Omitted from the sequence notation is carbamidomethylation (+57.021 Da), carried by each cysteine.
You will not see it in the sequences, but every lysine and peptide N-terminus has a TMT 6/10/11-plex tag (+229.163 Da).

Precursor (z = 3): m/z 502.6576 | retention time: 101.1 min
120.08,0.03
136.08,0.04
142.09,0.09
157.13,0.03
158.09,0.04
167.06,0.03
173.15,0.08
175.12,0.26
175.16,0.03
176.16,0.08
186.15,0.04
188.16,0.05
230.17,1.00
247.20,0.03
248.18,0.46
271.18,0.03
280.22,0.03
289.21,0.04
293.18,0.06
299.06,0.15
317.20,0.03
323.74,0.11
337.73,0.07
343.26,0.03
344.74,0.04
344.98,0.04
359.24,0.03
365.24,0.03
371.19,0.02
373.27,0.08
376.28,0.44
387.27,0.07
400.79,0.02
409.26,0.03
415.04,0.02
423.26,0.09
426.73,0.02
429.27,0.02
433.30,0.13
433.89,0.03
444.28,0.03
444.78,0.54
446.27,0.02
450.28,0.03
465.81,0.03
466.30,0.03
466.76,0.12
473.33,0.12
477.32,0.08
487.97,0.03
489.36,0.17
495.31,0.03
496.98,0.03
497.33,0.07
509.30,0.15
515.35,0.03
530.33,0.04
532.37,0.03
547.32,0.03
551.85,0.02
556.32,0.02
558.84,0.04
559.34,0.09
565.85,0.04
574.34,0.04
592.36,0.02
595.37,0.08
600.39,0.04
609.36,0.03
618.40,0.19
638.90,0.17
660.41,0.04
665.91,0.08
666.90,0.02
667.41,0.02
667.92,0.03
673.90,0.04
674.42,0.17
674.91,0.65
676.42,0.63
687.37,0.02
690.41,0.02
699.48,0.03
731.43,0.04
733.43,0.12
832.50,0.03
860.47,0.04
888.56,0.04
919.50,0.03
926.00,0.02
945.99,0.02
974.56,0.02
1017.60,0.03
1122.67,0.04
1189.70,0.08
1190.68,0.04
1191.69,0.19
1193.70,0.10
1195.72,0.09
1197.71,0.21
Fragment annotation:
intact tag: 230.17
a1: 289.21
b1: 317.20
b2++: 337.73
y1: 376.28
b3++: 387.27
b4++: 444.78
y2: 489.36
p-NH3+++: 496.98
b5++: 509.30
b6++: 565.85
y3-H2O: 600.39
y3: 618.40
y4: 733.43
y5: 832.50
b4: 888.56
b5: 1017.60
Shortlist:
#1 SKVDELK (confidence 90%)
Modifications: only the fixed ones | Formula: C59[13C]12H123N12[15N]3O19 | Matched intensity: 33% | Source protein: RalA-binding protein 1 (RALBP1, Q15311) | Residues: 238-244 | Species: Homo sapiens | Residues whose order the peaks leave open: none

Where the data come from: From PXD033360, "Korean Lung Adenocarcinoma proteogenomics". This one is from Homo sapiens. Digest: trypsin. The measurements used Q Exactive as the mass spectrometer and HCD for fragmentation.